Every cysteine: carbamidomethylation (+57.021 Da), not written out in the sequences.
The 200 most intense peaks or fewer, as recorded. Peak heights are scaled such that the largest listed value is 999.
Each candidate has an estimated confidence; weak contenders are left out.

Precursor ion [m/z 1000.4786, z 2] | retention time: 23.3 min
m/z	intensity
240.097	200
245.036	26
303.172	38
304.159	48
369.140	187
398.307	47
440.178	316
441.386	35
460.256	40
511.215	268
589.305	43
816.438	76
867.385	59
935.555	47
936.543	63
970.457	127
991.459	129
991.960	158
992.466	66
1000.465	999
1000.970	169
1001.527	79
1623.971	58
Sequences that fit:
* (pyro)-QQEAAINETTDARERER | 0.99
Precursor error: +3.6 ppm
Share of listed intensity explained: 49%
Bonds covered: 9 of 16
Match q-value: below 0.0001
Taxon: Leishmania mexicana
Observed mass: 1998.943 Da
Order not fixed by the main ion series: Q1-Q2, I6-E8, T9-D11, A12-R13, E16-R17
Annotation: 440.178 (b4+); 511.215 (b5+); 240.097 (b2+); 369.140 (b3+); 991.960 (precursor-H2O++ M+1); 991.459 (precursor-H2O++); 816.438 (y6+); 992.466 (precursor-H2O++ M+2); 867.385 (b8+); 304.159 (y2+); 589.305 (y4+); 460.256 (y3+)

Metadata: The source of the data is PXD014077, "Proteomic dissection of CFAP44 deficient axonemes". Organism: Leishmania mexicana MHOM/GT/2001/U1103. Sample conditions: strain: MHOM/GT/2001/U1103 Cas9 T7; material: flagellar skeletons (axonemes) of promastigotes; genotype: parental (Cas9 T7); extract: detergent- and salt-insoluble flagellar skeleton fraction. Digested with trypsin. The mass spectrometer used was Q Exactive, with HCD as the fragmentation method.